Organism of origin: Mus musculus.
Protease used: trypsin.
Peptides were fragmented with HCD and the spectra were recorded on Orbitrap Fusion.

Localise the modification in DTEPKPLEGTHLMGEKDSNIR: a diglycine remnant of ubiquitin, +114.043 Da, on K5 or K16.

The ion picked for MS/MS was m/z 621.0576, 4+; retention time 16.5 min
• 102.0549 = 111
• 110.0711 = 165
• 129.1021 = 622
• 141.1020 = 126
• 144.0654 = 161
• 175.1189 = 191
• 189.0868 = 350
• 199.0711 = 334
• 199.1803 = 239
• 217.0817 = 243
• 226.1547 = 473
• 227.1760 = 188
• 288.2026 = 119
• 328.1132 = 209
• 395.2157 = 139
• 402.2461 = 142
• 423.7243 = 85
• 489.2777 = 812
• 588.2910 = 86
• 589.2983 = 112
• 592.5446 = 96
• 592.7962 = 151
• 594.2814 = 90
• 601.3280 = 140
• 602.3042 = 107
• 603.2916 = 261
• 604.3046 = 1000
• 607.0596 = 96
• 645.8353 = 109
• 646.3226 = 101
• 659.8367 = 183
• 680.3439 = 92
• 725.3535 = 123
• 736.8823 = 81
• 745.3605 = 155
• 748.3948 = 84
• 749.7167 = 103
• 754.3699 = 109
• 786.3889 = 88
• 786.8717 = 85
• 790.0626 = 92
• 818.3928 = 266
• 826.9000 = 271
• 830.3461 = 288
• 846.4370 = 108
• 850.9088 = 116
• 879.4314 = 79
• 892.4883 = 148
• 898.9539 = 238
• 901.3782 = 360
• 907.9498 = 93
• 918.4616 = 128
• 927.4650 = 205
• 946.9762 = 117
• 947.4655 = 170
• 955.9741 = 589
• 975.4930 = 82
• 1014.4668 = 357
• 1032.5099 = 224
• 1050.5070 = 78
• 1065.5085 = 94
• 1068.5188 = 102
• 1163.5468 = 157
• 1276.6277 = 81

Answer: K16 (DTEPKPLEGTHLMGEK(gg)DSNIR). On the basis of b11++ at 603.2916, b15++ at 818.3928 and y16++ at 955.9741, the site that fits is K16, not K5.

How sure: almost certain, 99%
Matched peaks:
y5: 604.30
y4: 489.28
y16++: 955.97
internal PK: 226.15
a2: 189.09
b2-H2O: 199.07
b15++: 818.39
b11++: 603.29
b2: 217.08
y8: 1032.51
b3-H2O: 328.11
y1: 175.12
b12++: 659.84
y16-NH3++: 947.47
H immonium: 110.07
y9: 1163.55
b14-NH3++: 745.36
y3: 402.25
b13++: 725.35
y2: 288.20
y16-H2O++: 946.98
y14++: 850.91
E immonium: 102.05
y6: 846.44
b10: 1068.52
y17+++: 680.34
b11-H2O++: 594.28
y13++: 786.39
y6++: 423.72
y7: 975.49
y10: 1276.63
b10-H2O: 1050.51